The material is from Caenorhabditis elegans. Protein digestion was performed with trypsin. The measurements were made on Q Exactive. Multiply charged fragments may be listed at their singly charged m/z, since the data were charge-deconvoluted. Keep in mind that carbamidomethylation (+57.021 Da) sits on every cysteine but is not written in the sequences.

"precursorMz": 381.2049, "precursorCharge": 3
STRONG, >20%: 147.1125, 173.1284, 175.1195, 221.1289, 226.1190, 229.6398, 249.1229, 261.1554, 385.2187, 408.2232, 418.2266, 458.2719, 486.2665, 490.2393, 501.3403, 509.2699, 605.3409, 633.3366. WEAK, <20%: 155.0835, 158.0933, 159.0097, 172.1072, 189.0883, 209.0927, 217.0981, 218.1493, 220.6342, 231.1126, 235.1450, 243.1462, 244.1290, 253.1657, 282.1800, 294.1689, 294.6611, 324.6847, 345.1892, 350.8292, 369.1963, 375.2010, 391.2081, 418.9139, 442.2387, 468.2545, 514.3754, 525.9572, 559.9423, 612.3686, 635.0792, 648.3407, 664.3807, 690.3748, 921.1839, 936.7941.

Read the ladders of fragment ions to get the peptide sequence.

The precursor has m/z 381.2049 and charge 3+, which gives a neutral mass of 1140.593 Da.

y ladder from the C-terminus, baseline water + proton = 19.018:
y1 147.1125: +128.0947 = K
y2 261.1554: +114.0429 = N
y3 408.2232: +147.0678 = F
y4 509.2699: +101.0467 = T
The whole peptide (MH+) lies 632.33 above the last y ion, matching an unresolved gap

In the b series, reading runs from the N-terminus and begins at a proton (1.007):
b? 385.2187: +384.2114 = an unresolved gap
b? 486.2665: +101.0478 = T
b? 633.3366: +147.0701 = F

So far the sequence reads [384.2114]TFTFNK, with masses in place of the unread parts.

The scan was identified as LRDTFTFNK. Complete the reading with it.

- LRD: calculated 384.212, observed 384.2114
Calculated mass 1140.593 Da; observed 1140.593 Da.

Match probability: 0.99
Fragment assignments: y1 at 147.11; int(TF-CO) at 221.13; int(TF-H2O) at 231.11; y2-H2O at 243.15; y2-NH3 at 244.13; int(TF) at 249.12; b2-NH3 at 253.17; y2 at 261.16; precursor-H2O^3 at 375.20; b3 at 385.22; y3 at 408.22; a4 at 458.27; b4-H2O at 468.25; b4 at 486.27; y4 at 509.27; a5 at 605.34; b5 at 633.34